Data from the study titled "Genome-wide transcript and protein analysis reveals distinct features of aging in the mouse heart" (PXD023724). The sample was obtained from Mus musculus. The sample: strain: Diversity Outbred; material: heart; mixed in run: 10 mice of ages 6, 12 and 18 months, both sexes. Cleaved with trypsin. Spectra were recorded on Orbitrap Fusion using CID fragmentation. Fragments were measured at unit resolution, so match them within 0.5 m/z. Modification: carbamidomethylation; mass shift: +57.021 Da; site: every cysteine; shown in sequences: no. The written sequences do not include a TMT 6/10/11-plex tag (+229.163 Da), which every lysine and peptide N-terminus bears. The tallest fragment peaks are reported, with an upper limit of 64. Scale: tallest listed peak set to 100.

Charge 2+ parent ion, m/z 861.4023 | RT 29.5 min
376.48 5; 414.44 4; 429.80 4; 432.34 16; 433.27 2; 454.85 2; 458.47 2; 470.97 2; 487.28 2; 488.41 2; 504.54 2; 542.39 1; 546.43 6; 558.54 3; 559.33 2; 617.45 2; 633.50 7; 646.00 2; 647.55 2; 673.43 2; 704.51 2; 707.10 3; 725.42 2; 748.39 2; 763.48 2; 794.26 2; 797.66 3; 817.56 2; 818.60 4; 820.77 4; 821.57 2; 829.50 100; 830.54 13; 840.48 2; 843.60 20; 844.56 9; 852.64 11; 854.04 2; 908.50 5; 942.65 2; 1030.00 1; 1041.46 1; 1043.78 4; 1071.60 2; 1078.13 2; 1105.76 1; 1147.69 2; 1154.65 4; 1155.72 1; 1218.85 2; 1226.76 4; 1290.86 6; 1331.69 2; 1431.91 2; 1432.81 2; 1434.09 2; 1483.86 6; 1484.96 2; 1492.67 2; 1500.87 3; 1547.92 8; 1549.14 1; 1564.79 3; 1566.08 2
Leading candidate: SDNAYQYM[Oxidation]LTDR [99%]
Modified residues: oxidation on M8 | Elemental formula: C70[13C]4H113N18[15N]O26S | Theoretical neutral mass: 1720.7929 Da | Precursor mass error: -1.7 ppm | Explained intensity: 22% | Bonds covered: 7 of 11 | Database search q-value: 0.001 | Cleavage: one end was not made by the enzyme
Peak identities:
376.48 5 [unknown]; 414.44 4 [b2-H2O]; 429.80 4 [unknown]; 432.34 16 [b2]; 433.27 2 [b2 isotope]; 454.85 2 [unknown]; 458.47 2 [unknown]; 470.97 2 [unknown]; 487.28 2 [unknown]; 488.41 2 [unknown]; 504.54 2 [unknown]; 542.39 1 [unknown]; 546.43 6 [b3]; 558.54 3 [unknown]; 559.33 2 [unknown]; 617.45 2 [b4]; 633.50 7 [y5-H2O]; 646.00 2 [unknown]; 647.55 2 [unknown]; 673.43 2 [unknown]; 704.51 2 [unknown]; 707.10 3 [unknown]; 725.42 2 [unknown]; 748.39 2 [unknown]; 763.48 2 [unknown]; 794.26 2 [unknown]; 797.66 3 [unknown]; 817.56 2 [unknown]; 818.60 4 [unknown]; 820.77 4 [unknown]; 821.57 2 [unknown]; 829.50 100 [unknown]; 830.54 13 [unknown]; 840.48 2 [unknown]; 843.60 20 [unknown]; 844.56 9 [unknown]; 852.64 11 [precursor-H2O²⁺]; 854.04 2 [unknown]; 908.50 5 [b6]; 942.65 2 [unknown]; 1030.00 1 [unknown]; 1041.46 1 [unknown]; 1043.78 4 [unknown]; 1071.60 2 [b7]; 1078.13 2 [unknown]; 1105.76 1 [unknown]; 1147.69 2 [unknown]; 1154.65 4 [unknown]; 1155.72 1 [unknown]; 1218.85 2 [unknown]; 1226.76 4 [unknown]; 1290.86 6 [y10]; 1331.69 2 [unknown]; 1431.91 2 [unknown]; 1432.81 2 [b10]; 1434.09 2 [unknown]; 1483.86 6 [unknown]; 1484.96 2 [unknown]; 1492.67 2 [unknown]; 1500.87 3 [unknown]; 1547.92 8 [b11]; 1549.14 1 [unknown]; 1564.79 3 [unknown]; 1566.08 2 [unknown]